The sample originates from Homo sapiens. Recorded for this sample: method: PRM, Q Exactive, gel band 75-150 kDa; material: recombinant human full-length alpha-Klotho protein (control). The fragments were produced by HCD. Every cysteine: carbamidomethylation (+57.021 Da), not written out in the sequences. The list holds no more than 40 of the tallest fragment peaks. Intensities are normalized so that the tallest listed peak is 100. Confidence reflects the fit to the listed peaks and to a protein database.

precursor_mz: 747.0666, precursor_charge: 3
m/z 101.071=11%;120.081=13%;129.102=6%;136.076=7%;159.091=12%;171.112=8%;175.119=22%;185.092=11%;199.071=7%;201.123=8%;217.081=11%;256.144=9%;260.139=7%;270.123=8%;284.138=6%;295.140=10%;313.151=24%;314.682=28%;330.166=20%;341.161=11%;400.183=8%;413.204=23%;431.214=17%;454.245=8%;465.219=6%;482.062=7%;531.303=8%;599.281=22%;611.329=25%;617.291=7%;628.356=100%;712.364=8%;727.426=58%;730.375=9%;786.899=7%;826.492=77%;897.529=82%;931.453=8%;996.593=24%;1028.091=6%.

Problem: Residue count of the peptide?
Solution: Length: 20 residues.

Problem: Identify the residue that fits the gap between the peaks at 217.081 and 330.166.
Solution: For a gap of 113.085, the match is leucine or isoleucine (L/I), with residue mass 113.084.

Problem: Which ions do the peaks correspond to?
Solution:
y5+	628.36
y8+	897.53
y7+	826.49
y6+	727.43
y5++	314.68
y5-NH3+	611.33
internal-PSQ	313.15
y9+	996.59
b4-H2O+	413.20
b5-H2O+	599.28
y1+	175.12
b3+	330.17
b4+	431.21
immonium W	159.09
internal-SP	185.09
b2+	217.08
internal-PWG	341.16
immonium Q	101.07
internal-PSQ-H2O	295.14
b6+	730.38
internal-PW-CO	256.14
y4+	531.30
internal-VA	171.11
b6-H2O+	712.36
internal-SPSQ	400.18
internal-PWGL	454.25
b8+	931.45
b5+	617.29
b2-H2O+	199.07
internal-PW	284.14

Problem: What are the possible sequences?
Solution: TDITWLNSPSQVAVVPWGLR (prob. 0.99)

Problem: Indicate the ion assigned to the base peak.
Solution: The ion at m/z 628.356 is y5+, corresponding to the last 5 residues (PWGLR), charge 1+.